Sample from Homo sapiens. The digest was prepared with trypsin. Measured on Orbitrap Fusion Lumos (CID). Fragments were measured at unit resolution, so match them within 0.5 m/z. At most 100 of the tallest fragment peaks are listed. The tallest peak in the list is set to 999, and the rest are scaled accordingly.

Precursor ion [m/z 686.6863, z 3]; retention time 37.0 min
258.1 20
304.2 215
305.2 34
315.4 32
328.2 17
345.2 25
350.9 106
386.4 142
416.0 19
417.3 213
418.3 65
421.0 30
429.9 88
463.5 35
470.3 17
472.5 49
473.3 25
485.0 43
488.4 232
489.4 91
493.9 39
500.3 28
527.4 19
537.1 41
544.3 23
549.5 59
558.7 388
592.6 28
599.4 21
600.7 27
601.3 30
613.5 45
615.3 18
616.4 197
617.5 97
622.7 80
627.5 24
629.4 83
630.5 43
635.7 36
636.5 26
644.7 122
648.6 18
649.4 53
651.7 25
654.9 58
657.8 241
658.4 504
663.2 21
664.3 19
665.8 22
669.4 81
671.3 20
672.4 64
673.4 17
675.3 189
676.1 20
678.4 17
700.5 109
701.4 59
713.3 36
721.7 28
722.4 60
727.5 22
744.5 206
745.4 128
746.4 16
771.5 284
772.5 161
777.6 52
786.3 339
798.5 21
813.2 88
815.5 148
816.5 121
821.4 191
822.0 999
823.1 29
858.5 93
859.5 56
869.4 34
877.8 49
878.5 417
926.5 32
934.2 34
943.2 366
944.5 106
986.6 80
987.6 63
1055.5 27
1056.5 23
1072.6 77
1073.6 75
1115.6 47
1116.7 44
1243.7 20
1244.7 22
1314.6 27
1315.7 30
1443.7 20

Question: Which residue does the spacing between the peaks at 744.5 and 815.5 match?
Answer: Peak-to-peak difference 71.0; matches alanine (A), residue mass 71.0.

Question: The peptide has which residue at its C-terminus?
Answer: R, that is, arginine.

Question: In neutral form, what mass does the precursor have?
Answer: 2057.037 Da [(m/z − 1.00728) × 3].

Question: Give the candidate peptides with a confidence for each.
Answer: (+229.16)-AAQEAASQEQAQQALER - 99%

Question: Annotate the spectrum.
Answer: [(304.2, "y2"), (417.3, "y3"), (488.4, "y4"), (616.4, "y5"), (744.5, "y6"), (815.5, "y7"), (1072.6, "y9"), (537.1, "y9++"), (644.7, "y11++"), (500.3, "b3"), (629.4, "b4"), (700.5, "b5"), (350.9, "b5++"), (771.5, "b6"), (386.4, "b6++"), (858.5, "b7"), (429.9, "b7++"), (986.6, "b8"), (493.9, "b8++"), (1115.6, "b9"), (558.7, "b9++"), (1243.7, "b10"), (622.7, "b10++"), (1314.6, "b11"), (657.8, "b11++"), (786.3, "b13++"), (821.4, "b14++"), (599.4, "y5-NH3"), (798.5, "y7-NH3"), (926.5, "y8-NH3"), (1055.5, "y9-NH3"), (418.3, "y3 iso1"), (489.4, "y4 iso1"), (617.5, "y5 iso1"), (630.5, "b4 iso1"), (701.4, "b5 iso1"), (745.4, "y6 iso1"), (772.5, "b6 iso1"), (859.5, "b7 iso1"), (987.6, "b8 iso1"), (1056.5, "y9-NH3 iso1")]

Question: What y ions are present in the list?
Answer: y2, y3, y4, y5, y6, y7, y9 and y11.